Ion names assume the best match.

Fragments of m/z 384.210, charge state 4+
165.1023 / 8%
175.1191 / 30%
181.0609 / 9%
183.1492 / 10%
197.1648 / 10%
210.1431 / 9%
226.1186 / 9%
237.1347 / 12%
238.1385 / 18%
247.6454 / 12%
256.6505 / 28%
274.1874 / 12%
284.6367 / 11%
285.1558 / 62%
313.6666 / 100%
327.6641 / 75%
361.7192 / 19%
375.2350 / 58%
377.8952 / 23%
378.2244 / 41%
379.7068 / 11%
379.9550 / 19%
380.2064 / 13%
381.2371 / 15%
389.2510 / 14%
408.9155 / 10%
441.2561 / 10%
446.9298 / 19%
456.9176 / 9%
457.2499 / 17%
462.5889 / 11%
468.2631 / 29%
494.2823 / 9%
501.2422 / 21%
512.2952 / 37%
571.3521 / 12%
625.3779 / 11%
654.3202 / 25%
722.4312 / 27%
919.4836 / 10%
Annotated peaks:
y1: 175.1191
y2: 274.1874
y3: 375.2350
y4: 512.2952
y4++: 256.6505
y5: 625.3779
y6: 722.4312
y6++: 361.7192
y11+++: 468.2631
y4-H2O: 494.2823
y4-H2O++: 247.6454
precursor-H2O++++: 379.7068
precursor-NH3++++: 379.9550
precursor-NH3++++ 13C: 380.2064
Best hit: MNMHK[+57.0215]IPLHTVR (very low, 25%) or MNMH[+57.0215]KIPLHTVR (very low, 20%) or [+57.0215]-MNMHKIPLHTVR (very low, 10%) or MNM[+57.0215]HKIPLHTVR (very low, 10%) or another sequence or form (very low, 35%)
Positional isomers that this scan does not fully resolve.
Observed mass: 1532.811 Da

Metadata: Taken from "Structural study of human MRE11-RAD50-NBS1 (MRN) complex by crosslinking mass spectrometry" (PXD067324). The sample analysed here came from Homo sapiens. The digest was prepared with trypsin. Spectra were acquired on Orbitrap Exploris 480. Charge deconvolution was applied to those fragments whose charge was readable.